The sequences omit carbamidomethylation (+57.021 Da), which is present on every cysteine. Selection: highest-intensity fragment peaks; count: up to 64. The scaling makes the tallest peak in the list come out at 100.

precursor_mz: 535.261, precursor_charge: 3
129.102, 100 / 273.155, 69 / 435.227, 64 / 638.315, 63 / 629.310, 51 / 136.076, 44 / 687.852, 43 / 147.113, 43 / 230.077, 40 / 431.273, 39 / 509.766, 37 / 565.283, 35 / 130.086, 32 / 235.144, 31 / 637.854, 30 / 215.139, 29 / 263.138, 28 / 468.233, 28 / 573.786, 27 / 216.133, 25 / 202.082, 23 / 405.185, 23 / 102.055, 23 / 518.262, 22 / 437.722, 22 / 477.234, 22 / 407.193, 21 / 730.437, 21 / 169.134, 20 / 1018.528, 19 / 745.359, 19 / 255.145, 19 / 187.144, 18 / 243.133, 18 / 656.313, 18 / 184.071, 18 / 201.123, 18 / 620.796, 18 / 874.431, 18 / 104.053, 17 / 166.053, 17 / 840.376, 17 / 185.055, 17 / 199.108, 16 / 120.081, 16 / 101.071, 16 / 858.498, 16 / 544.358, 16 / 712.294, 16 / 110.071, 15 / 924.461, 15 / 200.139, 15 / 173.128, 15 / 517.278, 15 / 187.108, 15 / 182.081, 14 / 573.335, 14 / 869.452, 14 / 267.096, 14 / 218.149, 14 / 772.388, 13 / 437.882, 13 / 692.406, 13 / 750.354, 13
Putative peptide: NDVEQCQWIRQK - 99%
Modifications: only the fixed ones; Formula: C67H106N22O22S; Calculated mass: 1602.7573 Da; Matched intensity: 41%; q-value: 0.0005; Taxon: Homo sapiens; Peptide ends: one end was not made by the enzyme; Order not shown by the fragments: R10-Q11
Ions assigned:
immonium Q	101.071
immonium E	102.055
y1-H2O	129.102
y1-NH3	130.086
y1	147.113
a2	202.082
b2	230.077
y3	431.273
y7²⁺	509.766
y4	544.358
y8-NH3²⁺	565.283
y8²⁺	573.786
y9-H2O²⁺	629.310
y9²⁺	638.315
y10²⁺	687.852
y5	730.437
y11²⁺	745.359
y6	858.498
y7	1018.528

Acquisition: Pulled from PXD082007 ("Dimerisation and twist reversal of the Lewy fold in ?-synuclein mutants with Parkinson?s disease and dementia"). Origin (species): Homo sapiens. Recorded for this sample: material: brain; extract: sarkosyl-insoluble fraction; method: label-free LC-MS/MS, Q Exactive Plus. Proteins were cut into peptides with trypsin. MS2 fragmentation method: HCD.